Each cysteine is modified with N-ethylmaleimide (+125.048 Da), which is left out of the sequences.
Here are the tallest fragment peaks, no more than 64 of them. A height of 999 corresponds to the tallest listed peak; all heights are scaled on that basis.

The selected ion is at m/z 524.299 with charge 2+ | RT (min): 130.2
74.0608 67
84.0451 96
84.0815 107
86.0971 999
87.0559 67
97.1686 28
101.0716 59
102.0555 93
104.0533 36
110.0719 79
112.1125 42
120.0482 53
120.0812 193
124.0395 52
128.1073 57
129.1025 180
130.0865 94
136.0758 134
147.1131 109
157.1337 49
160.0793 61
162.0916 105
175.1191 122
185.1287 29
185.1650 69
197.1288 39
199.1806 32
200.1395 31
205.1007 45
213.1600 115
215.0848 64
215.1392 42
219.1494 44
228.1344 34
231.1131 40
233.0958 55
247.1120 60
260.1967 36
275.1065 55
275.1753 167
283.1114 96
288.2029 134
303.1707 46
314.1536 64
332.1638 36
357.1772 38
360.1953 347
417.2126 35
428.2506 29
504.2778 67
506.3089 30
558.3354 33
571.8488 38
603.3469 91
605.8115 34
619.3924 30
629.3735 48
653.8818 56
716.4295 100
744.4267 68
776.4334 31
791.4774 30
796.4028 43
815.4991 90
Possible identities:
1. MTVLVLTDR (confidence 0.99)
Cleavages seen: 5 of 8
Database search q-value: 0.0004
Species: Drosophila melanogaster
Observed mass: 1046.583 Da
Assignments:
mz,ion
86.0971,imm L/I
175.1191,y1
716.4295,y6
603.3469,y5
815.4991,y7
74.0608,imm T
504.2778,y4
314.1536,b3-H2O
215.0848,b2-H2O
233.0958,b2
205.1007,a2
104.0533,imm M
332.1638,b3

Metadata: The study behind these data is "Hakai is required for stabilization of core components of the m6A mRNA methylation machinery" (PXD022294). Sample source (organism): Drosophila melanogaster. Sample conditions: strain: S2R+; material: cells; genotype: control knockdown (lacZ dsRNA). Cleavage enzyme: trypsin. MS/MS on Q Exactive Plus, fragmentation by HCD.